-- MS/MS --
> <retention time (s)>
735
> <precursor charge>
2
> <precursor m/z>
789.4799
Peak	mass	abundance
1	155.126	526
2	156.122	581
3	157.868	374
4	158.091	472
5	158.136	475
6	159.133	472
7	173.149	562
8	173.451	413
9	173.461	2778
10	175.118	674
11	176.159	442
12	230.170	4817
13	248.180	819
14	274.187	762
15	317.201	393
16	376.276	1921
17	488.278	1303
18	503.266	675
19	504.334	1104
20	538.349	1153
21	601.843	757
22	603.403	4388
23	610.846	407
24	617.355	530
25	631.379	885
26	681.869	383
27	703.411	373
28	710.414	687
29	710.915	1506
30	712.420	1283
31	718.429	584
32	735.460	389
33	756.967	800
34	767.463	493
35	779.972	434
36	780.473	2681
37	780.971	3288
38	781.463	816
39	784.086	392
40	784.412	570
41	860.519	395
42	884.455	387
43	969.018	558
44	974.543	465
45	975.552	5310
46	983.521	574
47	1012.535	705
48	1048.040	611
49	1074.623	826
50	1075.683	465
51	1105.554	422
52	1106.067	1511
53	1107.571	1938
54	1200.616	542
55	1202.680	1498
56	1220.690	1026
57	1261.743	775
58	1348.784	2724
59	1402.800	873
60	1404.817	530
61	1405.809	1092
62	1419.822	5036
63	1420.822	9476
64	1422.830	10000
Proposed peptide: (tmt)-SGEK(tmt)DVQK(tmt) (prob. 99%)
Mods: a TMT 6/10/11-plex tag on the N-terminus, a TMT 6/10/11-plex tag on K4 and a TMT 6/10/11-plex tag on K8; Formula: C60[13C]12H123N14[15N]3O21; Calculated monoisotopic mass: 1576.9393 Da; Precursor error: +3.8 ppm; Share of listed intensity explained: 37%; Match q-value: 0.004; From protein: Semenogelin-2 (SEMG2, Q02383); Position in protein: 420-427; Taxon: Homo sapiens; Peptide ends: one end was not made by the enzyme; Order not shown by the fragments: G2-E3
Peak identities:
230.170	whole tag
317.201	b1
376.276	y1
488.278	b5^2+
503.266	b3
504.334	y2
538.349	y5^2+
601.843	b7^2+
603.403	y3
631.379	y7^2+
718.429	y4
780.473	parent-H2O^2+
780.971	parent-NH3^2+
860.519	b4
975.552	b5
1074.623	b6
1075.683	y5
1202.680	b7
1261.743	y7

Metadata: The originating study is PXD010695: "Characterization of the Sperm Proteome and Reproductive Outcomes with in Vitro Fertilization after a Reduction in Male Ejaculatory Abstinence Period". Sample: Homo sapiens. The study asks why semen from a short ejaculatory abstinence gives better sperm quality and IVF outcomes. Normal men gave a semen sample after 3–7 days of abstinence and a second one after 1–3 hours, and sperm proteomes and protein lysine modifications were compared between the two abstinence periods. The sample: material: sperm from semen; clinical group: normal. Peptides were produced with trypsin as the protease. The spectra come from Orbitrap Fusion, and fragmentation was by HCD.